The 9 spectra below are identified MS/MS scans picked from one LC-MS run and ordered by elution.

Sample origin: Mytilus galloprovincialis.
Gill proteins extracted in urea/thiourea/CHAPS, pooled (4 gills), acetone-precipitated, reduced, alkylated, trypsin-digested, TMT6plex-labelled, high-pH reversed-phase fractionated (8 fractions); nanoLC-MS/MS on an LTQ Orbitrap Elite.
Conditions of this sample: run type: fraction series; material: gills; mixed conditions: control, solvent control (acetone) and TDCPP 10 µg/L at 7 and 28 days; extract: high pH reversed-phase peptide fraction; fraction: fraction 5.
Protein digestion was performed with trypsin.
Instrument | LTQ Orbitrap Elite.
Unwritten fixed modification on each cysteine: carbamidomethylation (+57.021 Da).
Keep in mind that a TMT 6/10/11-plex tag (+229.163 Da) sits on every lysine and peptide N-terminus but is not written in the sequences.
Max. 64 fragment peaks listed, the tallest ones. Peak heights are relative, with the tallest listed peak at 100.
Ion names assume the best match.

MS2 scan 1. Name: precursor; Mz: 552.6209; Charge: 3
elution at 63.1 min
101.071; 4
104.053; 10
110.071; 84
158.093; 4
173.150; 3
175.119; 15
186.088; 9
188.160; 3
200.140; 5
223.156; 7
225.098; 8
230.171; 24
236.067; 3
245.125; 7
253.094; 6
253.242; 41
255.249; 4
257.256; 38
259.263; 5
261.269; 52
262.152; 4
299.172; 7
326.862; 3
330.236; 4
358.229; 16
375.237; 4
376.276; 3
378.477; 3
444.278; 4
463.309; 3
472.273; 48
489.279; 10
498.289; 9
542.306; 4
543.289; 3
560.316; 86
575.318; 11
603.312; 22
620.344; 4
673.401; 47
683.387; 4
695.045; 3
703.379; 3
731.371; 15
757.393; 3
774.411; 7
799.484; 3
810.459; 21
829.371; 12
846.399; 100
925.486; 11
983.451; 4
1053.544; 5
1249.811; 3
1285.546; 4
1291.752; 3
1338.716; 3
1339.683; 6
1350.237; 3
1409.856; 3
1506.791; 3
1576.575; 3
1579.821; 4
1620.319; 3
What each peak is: y1 at 175.119; y2 at 262.152; y3 at 375.237; y4 at 489.279; y5 at 560.316; y6 at 673.401; y7 at 810.459; y8 at 925.486; y9 at 1053.544; b1 at 358.229; b2 at 472.273; b3 at 603.312; b4 at 731.371; b5 at 846.399; b6 at 983.451; y1-NH3 at 158.093; y2-NH3 at 245.125; y5-H2O at 542.306; y5-NH3 at 543.289; b5-NH3 at 829.371; a1 at 330.236; a2 at 444.278; a3 at 575.318; a4 at 703.379; internal-AN at 186.088; internal-DH-CO at 225.098; internal-DH at 253.094; internal-IAN at 299.172; imm(Q) at 101.071; imm(M) at 104.053; imm(H) at 110.071; intact tag at 230.171
Rank 1: QNMQDHIANISR
ID confidence: high, 99%
Intensity explained: 72%; Neutral mass: 1654.841 Da

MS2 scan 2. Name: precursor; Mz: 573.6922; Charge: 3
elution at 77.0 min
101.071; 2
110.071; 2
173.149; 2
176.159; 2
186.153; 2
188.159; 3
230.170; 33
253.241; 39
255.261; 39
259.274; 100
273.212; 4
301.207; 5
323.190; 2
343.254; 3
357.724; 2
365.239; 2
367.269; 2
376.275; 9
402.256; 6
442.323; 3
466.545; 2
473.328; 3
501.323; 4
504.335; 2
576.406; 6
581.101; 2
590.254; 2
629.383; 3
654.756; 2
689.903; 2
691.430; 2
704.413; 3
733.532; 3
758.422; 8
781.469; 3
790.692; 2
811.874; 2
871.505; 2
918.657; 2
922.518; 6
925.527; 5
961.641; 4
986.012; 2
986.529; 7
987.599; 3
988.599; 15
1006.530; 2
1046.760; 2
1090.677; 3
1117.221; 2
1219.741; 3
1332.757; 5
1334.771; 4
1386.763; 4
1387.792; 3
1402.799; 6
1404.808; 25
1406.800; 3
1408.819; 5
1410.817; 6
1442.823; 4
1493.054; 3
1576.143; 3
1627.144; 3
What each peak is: y1 at 376.275; y2 at 733.532; y2++ at 367.269; y4 at 961.641; y5 at 1090.677; b1 at 301.207; b2 at 402.256; b3 at 501.323; b4 at 629.383; b5 at 758.422; b6 at 871.505; b7 at 986.529; a1 at 273.212; a3 at 473.328; imm(Q) at 101.071; intact tag at 230.170
Rank 1: ATVQEIDKK
ID confidence: fairly high, 90%
Intensity explained: 22%; Neutral mass: 1718.055 Da

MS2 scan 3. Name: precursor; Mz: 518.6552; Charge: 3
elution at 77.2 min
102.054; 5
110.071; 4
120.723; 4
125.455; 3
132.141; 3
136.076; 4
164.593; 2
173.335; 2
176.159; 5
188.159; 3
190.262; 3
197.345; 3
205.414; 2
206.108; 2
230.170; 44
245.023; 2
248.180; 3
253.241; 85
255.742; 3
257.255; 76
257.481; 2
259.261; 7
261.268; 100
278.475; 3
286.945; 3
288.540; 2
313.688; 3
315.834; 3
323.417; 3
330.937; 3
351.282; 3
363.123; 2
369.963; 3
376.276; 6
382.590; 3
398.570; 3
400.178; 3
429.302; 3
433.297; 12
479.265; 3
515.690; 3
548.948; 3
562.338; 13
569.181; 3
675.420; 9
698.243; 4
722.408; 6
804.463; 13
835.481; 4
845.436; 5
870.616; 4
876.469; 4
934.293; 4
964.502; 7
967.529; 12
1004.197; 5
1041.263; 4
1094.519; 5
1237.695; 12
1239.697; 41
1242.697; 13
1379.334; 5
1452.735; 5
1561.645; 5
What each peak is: y1 at 376.276; y2 at 433.297; y3 at 562.338; y4 at 675.420; y5 at 804.463; y6 at 967.529; imm(E) at 102.054; imm(Y) at 136.076; intact tag at 230.170
Rank 1: KYEIEGK
ID confidence: fairly high, 90%
Intensity explained: 19%; Neutral mass: 1552.944 Da

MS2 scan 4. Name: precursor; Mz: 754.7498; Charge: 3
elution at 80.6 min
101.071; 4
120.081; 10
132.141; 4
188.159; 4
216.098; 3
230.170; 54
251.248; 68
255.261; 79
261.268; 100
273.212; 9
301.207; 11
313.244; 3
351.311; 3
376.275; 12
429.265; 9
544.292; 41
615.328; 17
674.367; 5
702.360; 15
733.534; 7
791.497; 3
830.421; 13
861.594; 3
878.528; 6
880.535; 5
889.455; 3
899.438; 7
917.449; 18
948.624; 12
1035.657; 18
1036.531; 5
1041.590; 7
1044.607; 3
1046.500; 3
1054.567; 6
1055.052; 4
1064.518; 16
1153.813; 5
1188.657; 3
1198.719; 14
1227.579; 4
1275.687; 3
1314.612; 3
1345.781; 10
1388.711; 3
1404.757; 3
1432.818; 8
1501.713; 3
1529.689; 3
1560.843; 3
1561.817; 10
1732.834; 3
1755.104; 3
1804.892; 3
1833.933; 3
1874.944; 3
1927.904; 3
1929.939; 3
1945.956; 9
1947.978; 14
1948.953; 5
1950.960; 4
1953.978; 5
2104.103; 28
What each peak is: y1 at 376.275; y2 at 733.534; y3 at 861.594; y4 at 948.624; y5 at 1035.657; y6 at 1198.719; y7 at 1345.781; y8 at 1432.818; b1 at 301.207; b2 at 429.265; b3 at 544.292; b4 at 615.328; b5 at 702.360; b6 at 830.421; b7 at 917.449; b8 at 1064.518; b9 at 1227.579; b10 at 1314.612; b12 at 1529.689; b7-H2O at 899.438; b8-H2O at 1046.500; a1 at 273.212; a5 at 674.367; a7 at 889.455; a12 at 1501.713; imm(Q) at 101.071; imm(F) at 120.081; intact tag at 230.170
Rank 1: AQDASQSFYSSQKK
ID confidence: high, 99%
Intensity explained: 44%; Neutral mass: 2261.228 Da

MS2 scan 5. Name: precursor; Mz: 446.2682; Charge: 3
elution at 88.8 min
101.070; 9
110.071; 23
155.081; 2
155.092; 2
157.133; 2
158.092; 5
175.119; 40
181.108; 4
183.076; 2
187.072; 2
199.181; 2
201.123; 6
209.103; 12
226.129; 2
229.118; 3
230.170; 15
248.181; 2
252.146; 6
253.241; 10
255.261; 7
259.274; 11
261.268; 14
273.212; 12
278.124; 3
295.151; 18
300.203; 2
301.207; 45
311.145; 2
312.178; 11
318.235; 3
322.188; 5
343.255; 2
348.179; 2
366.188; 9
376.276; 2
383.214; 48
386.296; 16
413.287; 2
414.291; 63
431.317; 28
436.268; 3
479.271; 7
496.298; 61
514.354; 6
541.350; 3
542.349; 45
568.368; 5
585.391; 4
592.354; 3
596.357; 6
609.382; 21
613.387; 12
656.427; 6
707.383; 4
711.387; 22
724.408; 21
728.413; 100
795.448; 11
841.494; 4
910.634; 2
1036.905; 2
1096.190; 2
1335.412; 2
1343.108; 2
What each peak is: y1 at 175.119; y2 at 312.178; y3 at 383.214; y4 at 496.298; y5 at 609.382; y6 at 724.408; y7 at 795.448; b1 at 301.207; b2 at 414.291; b3 at 542.349; b4 at 613.387; b5 at 728.413; b6 at 841.494; y1-NH3 at 158.092; y2-NH3 at 295.151; y3-NH3 at 366.188; y4-NH3 at 479.271; y5-NH3 at 592.354; y6-NH3 at 707.383; b4-NH3 at 596.357; b5-NH3 at 711.387; a1 at 273.212; a2 at 386.296; a3 at 514.354; a4 at 585.391; internal-AH-CO at 181.108; internal-AD at 187.072; internal-DI-CO at 201.123; internal-AH at 209.103; internal-DI at 229.118; internal-LAH at 322.188; imm(Q) at 101.070; imm(H) at 110.071; intact tag at 230.170
Rank 1: AIQADILAHR
ID confidence: high, 99%
Intensity explained: 84%; Neutral mass: 1335.783 Da

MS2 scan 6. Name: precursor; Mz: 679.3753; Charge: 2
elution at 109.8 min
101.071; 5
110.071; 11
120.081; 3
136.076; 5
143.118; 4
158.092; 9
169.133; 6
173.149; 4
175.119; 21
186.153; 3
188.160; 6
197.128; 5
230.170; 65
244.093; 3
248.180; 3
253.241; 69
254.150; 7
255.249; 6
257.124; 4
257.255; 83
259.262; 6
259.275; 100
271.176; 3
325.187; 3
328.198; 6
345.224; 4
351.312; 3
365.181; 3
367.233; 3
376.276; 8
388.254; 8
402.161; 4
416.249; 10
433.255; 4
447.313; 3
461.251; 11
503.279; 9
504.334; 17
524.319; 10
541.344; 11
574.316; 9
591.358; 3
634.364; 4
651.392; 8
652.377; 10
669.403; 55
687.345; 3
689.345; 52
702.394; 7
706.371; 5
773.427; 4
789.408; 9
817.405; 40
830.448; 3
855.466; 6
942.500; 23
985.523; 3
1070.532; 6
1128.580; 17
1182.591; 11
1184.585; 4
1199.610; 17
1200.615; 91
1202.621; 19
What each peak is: y1 at 175.119; y3 at 345.224; y5 at 541.344; y5++ at 271.176; y6 at 669.403; y8 at 855.466; y9 at 942.500; b1 at 416.249; b2 at 503.279; b3 at 574.316; b4 at 689.345; b5 at 817.405; y1-NH3 at 158.092; y3-NH3 at 328.198; y5-NH3 at 524.319; y6-NH3 at 652.377; a1 at 388.254; a5 at 789.408; internal-PVG at 254.150; internal-QPV at 325.187; internal-PVGL at 367.233; internal-SADQ at 402.161; imm(Q) at 101.071; intact tag at 230.170
Rank 1: WSADQPVGLR
ID confidence: high, 99%
Intensity explained: 40%; Neutral mass: 1356.736 Da

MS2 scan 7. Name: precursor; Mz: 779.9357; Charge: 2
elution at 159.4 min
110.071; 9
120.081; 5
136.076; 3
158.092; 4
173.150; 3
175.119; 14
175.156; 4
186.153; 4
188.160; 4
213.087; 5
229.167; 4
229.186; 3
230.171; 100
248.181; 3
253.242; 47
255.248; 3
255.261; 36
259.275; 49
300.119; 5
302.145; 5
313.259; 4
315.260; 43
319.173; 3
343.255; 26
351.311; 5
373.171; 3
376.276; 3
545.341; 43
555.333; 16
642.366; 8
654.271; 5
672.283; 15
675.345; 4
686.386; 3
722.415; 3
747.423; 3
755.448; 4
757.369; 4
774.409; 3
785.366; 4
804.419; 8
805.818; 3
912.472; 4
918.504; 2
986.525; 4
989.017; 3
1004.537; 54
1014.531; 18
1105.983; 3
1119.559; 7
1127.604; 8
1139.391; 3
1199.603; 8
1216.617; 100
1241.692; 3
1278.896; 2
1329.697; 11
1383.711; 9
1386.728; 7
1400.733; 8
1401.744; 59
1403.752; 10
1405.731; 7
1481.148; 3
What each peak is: y1 at 175.119; y3 at 319.173; y5 at 545.341; y8 at 804.419; y10 at 1004.537; y11 at 1119.559; y12 at 1216.617; b1 at 343.255; b3 at 555.333; b4 at 642.366; b5 at 755.448; b8 at 1014.531; b9 at 1127.604; y1-NH3 at 158.092; y3-NH3 at 302.145; y10-H2O at 986.525; y12-NH3 at 1199.603; a1 at 315.260; internal-PD at 213.087; internal-PDS at 300.119; internal-DSLG at 373.171; intact tag at 230.171
Rank 1: LPDSLGSDLLGSR
ID confidence: high, 99%
Intensity explained: 57%; Neutral mass: 1557.857 Da

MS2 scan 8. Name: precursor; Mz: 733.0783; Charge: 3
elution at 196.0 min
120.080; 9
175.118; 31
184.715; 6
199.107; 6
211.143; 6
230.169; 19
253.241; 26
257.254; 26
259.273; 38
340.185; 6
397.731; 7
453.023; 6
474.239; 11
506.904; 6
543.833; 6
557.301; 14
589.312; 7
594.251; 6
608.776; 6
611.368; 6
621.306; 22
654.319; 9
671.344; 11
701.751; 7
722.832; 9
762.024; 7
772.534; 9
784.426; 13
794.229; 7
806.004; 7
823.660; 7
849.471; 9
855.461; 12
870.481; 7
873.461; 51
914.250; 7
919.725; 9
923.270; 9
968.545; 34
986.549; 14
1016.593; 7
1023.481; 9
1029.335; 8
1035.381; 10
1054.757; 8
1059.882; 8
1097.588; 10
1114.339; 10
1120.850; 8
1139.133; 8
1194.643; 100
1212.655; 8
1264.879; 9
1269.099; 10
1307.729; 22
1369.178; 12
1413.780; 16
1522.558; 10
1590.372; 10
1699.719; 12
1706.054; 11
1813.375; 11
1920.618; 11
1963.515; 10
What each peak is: y1 at 175.118; y5 at 557.301; y6 at 671.344; y7 at 784.426; y8 at 855.461; y9 at 968.545; y10 at 1097.588; y11 at 1194.643; y12 at 1307.729; b2 at 474.239; b3 at 621.306; b10 at 1413.780; y6-NH3 at 654.319; y11-NH3++ at 589.312; b5-NH3 at 873.461; b6-NH3 at 986.549; internal-IP at 211.143; internal-IPE at 340.185; imm(F) at 120.080; intact tag at 230.169
Rank 1: EDFLRIPELAINPLGDR
ID confidence: high, 99%
Intensity explained: 49%; Neutral mass: 2196.213 Da

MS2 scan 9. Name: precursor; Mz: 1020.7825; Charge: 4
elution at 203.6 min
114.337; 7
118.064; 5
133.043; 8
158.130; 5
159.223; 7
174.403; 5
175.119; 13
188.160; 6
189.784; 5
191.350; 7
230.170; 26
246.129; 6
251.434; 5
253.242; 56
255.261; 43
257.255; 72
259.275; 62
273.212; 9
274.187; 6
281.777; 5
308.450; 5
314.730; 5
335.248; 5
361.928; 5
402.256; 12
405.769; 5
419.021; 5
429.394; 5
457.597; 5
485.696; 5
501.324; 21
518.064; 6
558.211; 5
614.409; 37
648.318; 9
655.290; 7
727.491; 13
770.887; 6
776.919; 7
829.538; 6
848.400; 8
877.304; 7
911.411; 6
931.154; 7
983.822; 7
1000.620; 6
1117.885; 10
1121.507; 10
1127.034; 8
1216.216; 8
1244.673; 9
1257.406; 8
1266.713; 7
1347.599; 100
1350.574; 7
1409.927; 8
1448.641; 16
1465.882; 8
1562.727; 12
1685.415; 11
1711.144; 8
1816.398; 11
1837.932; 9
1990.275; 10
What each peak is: y1 at 175.119; y2 at 274.187; y5 at 648.318; y7 at 848.400; y9 at 1121.507; y11 at 1347.599; y12 at 1448.641; b2 at 402.256; b3 at 501.324; b4 at 614.409; b5 at 727.491; b7 at 1000.620; b9 at 1244.673; a1 at 273.212; imm(C(cam)) at 133.043; intact tag at 230.170
Rank 1: ATVLICLEDAMKEDNKLTPECLAEMNEVR
ID confidence: fairly high, 90%
Intensity explained: 36%; Neutral mass: 4079.101 Da